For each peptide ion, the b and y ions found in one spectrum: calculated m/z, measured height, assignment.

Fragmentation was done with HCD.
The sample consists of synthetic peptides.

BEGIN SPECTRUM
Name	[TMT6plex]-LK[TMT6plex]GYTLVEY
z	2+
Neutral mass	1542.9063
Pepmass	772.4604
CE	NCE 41
  182.081   9 y1
  311.124   1 y2
  343.254   8 b1
  460.802   53 b4^2
  511.326   100 b5^2
  567.868   39 b6^2
  617.402   7 b7^2
  681.924   3 b8^2
  700.512   7 b2
  757.534   7 b3
  920.597   13 b4
  1021.645   16 b5
  1134.729   6 b6
END SPECTRUM

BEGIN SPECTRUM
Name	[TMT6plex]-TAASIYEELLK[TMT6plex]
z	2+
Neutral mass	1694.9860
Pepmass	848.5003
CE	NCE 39
  331.218   50 b1
  376.276   100 y1
  402.255   52 b2
  473.292   46 b3
  489.360   38 y2
  560.324   56 b4
  602.444   24 y3
  673.408   30 b5
  731.486   15 y4
  836.472   16 b6
  860.529   12 y5
  965.514   16 b7
  1023.592   19 y6
  1094.557   24 b8
  1136.676   5 y7
  1207.641   11 b9
  1223.708   6 y8
  1294.746   4 y9
  1320.725   3 b10
  1365.783   3 y10
END SPECTRUM

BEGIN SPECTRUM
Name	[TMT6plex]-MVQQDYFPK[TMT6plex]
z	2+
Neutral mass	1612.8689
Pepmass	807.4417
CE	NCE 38
  361.211   43 b1
  376.276   18 y1
  460.279   29 b2
  473.328   100 y2
  588.338   21 b3
  620.397   15 y3
  716.396   8 b4
  783.460   17 y4
  831.423   49 b5
  898.487   7 y5
  994.487   21 b6
  1026.546   6 y6
  1141.555   13 b7
  1154.604   4 y7
  1253.673   2 y8
END SPECTRUM

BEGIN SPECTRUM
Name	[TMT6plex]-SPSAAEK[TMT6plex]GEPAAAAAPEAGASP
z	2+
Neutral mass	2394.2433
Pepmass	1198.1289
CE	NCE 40
  116.071   14 y1
  203.103   13 y2
  317.202   57 b1
  402.198   2 y5
  414.255   1 b2
  501.287   10 b3
  572.324   16 b4
  628.294   5 y7
  643.361   18 b5
  742.411   57 b11^2
  772.404   21 b6
  777.930   91 b12^2
  813.449   100 b13^2
  848.967   75 b14^2
  884.486   36 b15^2
  997.533   6 b17^2
  1033.052   1 b18^2
  1061.563   1 b19^2
  1129.662   10 b7
  1140.597   2 b21^2
  1186.683   10 b8
  1315.726   24 b9
  1412.779   2 b10
  1483.816   5 b11
  1554.853   6 b12
  1625.890   5 b13
  1696.927   6 b14
END SPECTRUM

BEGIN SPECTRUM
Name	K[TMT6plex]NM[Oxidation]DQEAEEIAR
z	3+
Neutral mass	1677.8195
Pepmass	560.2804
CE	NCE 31
  175.119   20 y1
  236.658   1 b2^2
  246.156   19 y2
  310.175   34 b3^2
  359.240   19 y3
  367.689   24 b4^2
  431.718   8 b5^2
  472.308   85 b2
  473.235   1 y8^2
  488.283   27 y4
  496.239   9 b6^2
  531.758   3 b7^2
  617.325   46 y5
  619.344   19 b3
  688.362   100 y6
  717.343   2 b10^2
  734.370   19 b4
  817.405   79 y7
  862.429   3 b5
  945.464   23 y8
  991.472   2 b6
  1060.491   23 y9
  1062.509   6 b7
  1320.594   1 b9
END SPECTRUM

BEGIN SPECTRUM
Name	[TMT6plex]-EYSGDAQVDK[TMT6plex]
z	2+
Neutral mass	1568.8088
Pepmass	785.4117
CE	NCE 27
  359.213   28 b1
  376.276   100 y1
  491.303   15 y2
  522.276   14 b2
  590.371   11 y3
  609.308   10 b3
  666.330   4 b4
  718.430   6 y4
  781.357   75 b5
  789.467   72 y5
  852.394   6 b6
  961.515   7 y7
  980.452   7 b7
  1048.547   8 y8
  1079.521   5 b8
  1194.548   37 b9
  1211.611   9 y9
END SPECTRUM

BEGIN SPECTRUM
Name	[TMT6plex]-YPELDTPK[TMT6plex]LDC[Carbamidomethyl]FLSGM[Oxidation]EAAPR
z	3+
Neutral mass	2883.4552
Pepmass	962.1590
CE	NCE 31
  393.234   100 b1
  414.246   14 y4
  701.903   14 b8^2
  815.958   71 b10^2
  847.440   86 b5
  948.488   14 b6
  969.508   29 b12^2
  1019.519   57 y16^2
  1026.050   14 b13^2
  1246.622   57 y20^2
  1254.561   29 y11
END SPECTRUM

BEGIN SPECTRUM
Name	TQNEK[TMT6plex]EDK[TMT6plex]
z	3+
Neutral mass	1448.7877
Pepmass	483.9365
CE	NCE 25
  230.114   25 b2
  344.156   2 b3
  376.276   8 y1
  415.732   5 b5^2
  473.199   2 b4
  480.253   2 b6^2
  489.305   19 y4^2
  491.303   10 y2
  537.767   1 b7^2
  553.827   14 y5^2
  610.848   100 y6^2
  620.345   12 y3
  674.877   2 y7^2
END SPECTRUM

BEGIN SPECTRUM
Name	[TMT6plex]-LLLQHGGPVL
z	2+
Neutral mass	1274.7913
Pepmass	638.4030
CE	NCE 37
  231.170   4 y2
  328.223   15 y3
  343.254   16 b1
  385.245   4 y4
  417.774   24 b5^2
  442.266   1 y5
  446.284   52 b6^2
  456.338   30 b2
  474.795   100 b7^2
  523.321   20 b8^2
  569.422   39 b3
  572.856   18 b9^2
  579.325   9 y6
  697.481   72 b4
  834.540   12 b5
  891.561   9 b6
  948.583   10 b7
END SPECTRUM

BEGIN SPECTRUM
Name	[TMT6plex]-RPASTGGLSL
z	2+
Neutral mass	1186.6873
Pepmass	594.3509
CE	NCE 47
  132.102   83 y1
  219.134   84 y2
  371.724   11 b5^2
  386.271   51 b1
  400.235   47 b6^2
  428.746   100 b7^2
  483.324   2 b2
  485.288   13 b8^2
  528.804   5 b9^2
  554.361   4 b3
  641.393   3 b4
  742.441   4 b5
  799.462   18 b6
  802.430   2 y9
  856.484   71 b7
  969.568   6 b8
END SPECTRUM